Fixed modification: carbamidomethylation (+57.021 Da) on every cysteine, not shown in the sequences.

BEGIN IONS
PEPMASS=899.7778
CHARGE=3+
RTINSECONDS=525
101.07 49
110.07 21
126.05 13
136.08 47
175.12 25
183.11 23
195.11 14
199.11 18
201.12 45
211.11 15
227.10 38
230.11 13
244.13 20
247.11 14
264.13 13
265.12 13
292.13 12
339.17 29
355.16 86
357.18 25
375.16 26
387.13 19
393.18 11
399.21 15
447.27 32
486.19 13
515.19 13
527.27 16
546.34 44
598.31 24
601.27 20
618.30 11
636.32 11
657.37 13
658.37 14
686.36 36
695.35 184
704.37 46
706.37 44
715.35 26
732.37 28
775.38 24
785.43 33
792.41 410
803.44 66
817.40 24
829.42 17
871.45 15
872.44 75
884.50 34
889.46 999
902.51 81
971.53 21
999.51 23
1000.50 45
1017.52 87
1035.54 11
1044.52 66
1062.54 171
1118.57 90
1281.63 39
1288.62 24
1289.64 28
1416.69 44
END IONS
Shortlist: {"EVQPLHVVCPEQYTQPPPAQSHR": "99%"}
Modifications: only the fixed ones
Chemical formula: C118H181N35O36S
Calculated mass: 2696.3129 Da
Mass error: -0.5 ppm
Explained intensity: 92%
Observed mass: 2696.312 Da
Fragment assignments: 101.07 is immonium Q; 110.07 is immonium H; 136.08 is immonium Y; 175.12 is y1; 195.11 is int. PP; 199.11 is int. PE-CO; 201.12 is a2; 211.11 is b2-H2O; 227.10 is int. PE; 230.11 is int. TQ; 247.11 is int. YT-H2O; 264.13 is y4²⁺; 265.12 is int. YT; 292.13 is int. QY; 339.17 is b3-H2O; 355.16 is int. PEQ; 357.18 is b3; 375.16 is int. QYT-H2O; 387.13 is int. CPE; 393.18 is int. QYT; 399.21 is y3; 447.27 is int. PLHV; 515.19 is int. CPEQ; 527.27 is y4; 546.34 is int. PLHVV; 598.31 is y5; 618.30 is int. PPAQSH; 686.36 is b6-H2O; 695.35 is y6; 704.37 is b6; 706.37 is int. PLHVVC; 775.38 is y7-NH3; 785.43 is b7-H2O; 792.41 is y7; 803.44 is b7; 871.45 is y8-H2O; 872.44 is y8-NH3; 884.50 is b8-H2O; 889.46 is y8; 902.51 is b8; 999.51 is y9-H2O; 1000.50 is y9-NH3; 1017.52 is y9; 1044.52 is b9-H2O; 1062.54 is b9; 1118.57 is y10; 1281.63 is y11; 1288.62 is b11; 1416.69 is b12

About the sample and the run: enzyme=trypsin. Mass spectrometer used: Orbitrap Fusion Lumos.